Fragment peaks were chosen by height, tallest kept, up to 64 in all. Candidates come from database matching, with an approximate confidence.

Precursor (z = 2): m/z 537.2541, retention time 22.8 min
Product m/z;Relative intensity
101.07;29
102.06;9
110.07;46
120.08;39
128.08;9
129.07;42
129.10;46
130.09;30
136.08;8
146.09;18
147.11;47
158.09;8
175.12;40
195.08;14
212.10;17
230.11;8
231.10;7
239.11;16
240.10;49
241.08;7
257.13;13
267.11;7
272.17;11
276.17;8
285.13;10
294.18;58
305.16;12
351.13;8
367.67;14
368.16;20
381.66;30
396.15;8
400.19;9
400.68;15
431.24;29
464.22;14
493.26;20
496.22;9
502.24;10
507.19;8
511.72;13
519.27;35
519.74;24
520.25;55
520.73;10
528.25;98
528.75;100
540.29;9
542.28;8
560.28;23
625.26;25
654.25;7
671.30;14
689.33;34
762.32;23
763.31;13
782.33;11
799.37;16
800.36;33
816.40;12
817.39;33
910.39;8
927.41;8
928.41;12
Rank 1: QQQEEHFK, very high
Modifications: none; Molecular formula: C46H68N14O16; Matched intensity: 68%; Bonds covered: 6 of 7; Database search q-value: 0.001; Order not shown by the fragments: none
Peak labels:
m/z 101.07: a1
m/z 102.06: E immonium
m/z 110.07: H immonium
m/z 120.08: F immonium
m/z 129.10: y1-18
m/z 130.09: y1-17
m/z 147.11: y1
m/z 239.11: b2-18
m/z 240.10: b2-17
m/z 257.13: b2
m/z 267.11: internal EH
m/z 276.17: y2-18
m/z 285.13: internal HF
m/z 294.18: y2
m/z 368.16: b3-17
m/z 381.66: b6-18^2+
m/z 396.15: internal EEH
m/z 400.19: y6-18^2+
m/z 400.68: y6-17^2+
m/z 431.24: y3
m/z 464.22: y7-18^2+
m/z 496.22: b4-18
m/z 528.25: precursor-18^2+
m/z 528.75: precursor-17^2+
m/z 542.28: y4-18
m/z 560.28: y4
m/z 625.26: b5-18
m/z 689.33: y5
m/z 762.32: b6-18
m/z 763.31: b6-17
m/z 799.37: y6-18
m/z 800.36: y6-17
m/z 817.39: y6
m/z 927.41: b7
m/z 928.41: y7-17

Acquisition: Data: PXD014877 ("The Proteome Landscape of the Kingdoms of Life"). The sample: organism: Gallus gallus; fraction: high-pH fraction 7. Digested with trypsin. Peptides were fragmented with HCD and the spectra were recorded on Q Exactive.